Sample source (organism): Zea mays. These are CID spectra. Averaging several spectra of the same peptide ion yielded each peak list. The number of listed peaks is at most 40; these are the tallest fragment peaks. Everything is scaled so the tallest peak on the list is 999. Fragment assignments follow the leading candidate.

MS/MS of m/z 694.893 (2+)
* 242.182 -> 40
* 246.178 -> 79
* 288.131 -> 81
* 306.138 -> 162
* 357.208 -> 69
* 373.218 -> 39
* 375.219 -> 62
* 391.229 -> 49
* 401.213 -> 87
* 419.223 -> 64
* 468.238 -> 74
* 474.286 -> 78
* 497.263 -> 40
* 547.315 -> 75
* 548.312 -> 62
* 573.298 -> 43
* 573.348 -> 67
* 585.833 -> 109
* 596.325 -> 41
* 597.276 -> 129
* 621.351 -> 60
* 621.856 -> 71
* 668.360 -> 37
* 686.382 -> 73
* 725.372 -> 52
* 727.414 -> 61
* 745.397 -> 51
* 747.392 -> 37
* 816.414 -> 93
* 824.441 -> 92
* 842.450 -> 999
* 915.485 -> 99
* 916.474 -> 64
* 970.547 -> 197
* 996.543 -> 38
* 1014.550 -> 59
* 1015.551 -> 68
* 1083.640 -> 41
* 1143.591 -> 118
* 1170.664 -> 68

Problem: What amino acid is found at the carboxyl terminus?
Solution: Lysine, symbol K.

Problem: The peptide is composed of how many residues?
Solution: 13 residues long.

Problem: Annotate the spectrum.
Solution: y8 = 842.45; y9 = 970.55; b3 = 306.14; int(PGDVVE) = 597.28; b11 = 1143.59; y11^2 = 585.83; b9 = 915.49; b8 = 816.41; y8-H2O = 824.44; b4-H2O = 401.21; b3-H2O = 288.13; y2 = 246.18; y4 = 474.29; b5 = 547.32; int(PGDVV) = 468.24; prec-NH3^2 = 686.38; y12^2 isotope = 621.86; y3-H2O = 357.21; b10 isotope = 1015.55; y11 = 1170.66; y5 = 573.35; b9 isotope = 916.47; b4 = 419.22; y3 = 375.22; y12^2 = 621.35; b10 = 1014.55; y7 = 745.40; a4 = 391.23; y10 = 1083.64; int(LK) = 242.18; b10-H2O = 996.54

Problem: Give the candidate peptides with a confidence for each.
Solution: FASLKPGDVVEVK (confidence 99%)

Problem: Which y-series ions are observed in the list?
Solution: y2, y3, y4, y5, y7, y8, y9, y10, y11 and y12.

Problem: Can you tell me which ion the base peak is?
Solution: The ion at m/z 842.450 is y8, corresponding to the last 8 residues (PGDVVEVK), charge 1+.

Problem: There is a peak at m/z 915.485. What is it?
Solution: m/z 915.485 is labelled b9, which refers to the first 9 residues (FASLKPGDV), charge 1+.